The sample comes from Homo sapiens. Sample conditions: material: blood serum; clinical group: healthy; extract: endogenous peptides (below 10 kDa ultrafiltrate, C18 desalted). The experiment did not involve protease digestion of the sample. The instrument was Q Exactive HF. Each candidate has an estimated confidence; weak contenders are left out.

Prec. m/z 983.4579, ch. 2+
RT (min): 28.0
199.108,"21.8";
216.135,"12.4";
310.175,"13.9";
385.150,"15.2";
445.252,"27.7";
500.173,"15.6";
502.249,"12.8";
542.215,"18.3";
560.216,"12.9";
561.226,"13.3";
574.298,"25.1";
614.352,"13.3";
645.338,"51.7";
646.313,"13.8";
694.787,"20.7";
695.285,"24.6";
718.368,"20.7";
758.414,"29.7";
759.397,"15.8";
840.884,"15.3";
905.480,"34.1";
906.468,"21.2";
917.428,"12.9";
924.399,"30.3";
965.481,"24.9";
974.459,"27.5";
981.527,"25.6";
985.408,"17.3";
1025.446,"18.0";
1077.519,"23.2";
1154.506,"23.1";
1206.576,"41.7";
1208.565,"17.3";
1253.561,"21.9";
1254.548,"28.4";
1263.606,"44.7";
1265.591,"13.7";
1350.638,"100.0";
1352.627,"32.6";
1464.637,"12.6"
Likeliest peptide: TPSPTTQVETPDLVDHDN, confident, 99%
PTMs: none | Chemical formula: C82H128N22O34 | Calculated monoisotopic mass: 1964.8963 Da | Explained intensity: 33% | Taxon: Homo sapiens | Precursor neutral mass: 1964.901 Da | Residues the ladder does not order: T1-P2, P4-Q7, P11-V14, H16-D17
Assigned peaks: 1350.64 = b13-NH3, 924.40 = y8, 974.46 = precursor-H2O^2, 1154.51 = y10, 1253.56 = y11, 199.11 = b2, 1025.45 = y9, 500.17 = y4, 840.88 = y15^2, 385.15 = y3, 917.43 = b17^2, 1464.64 = y13-H2O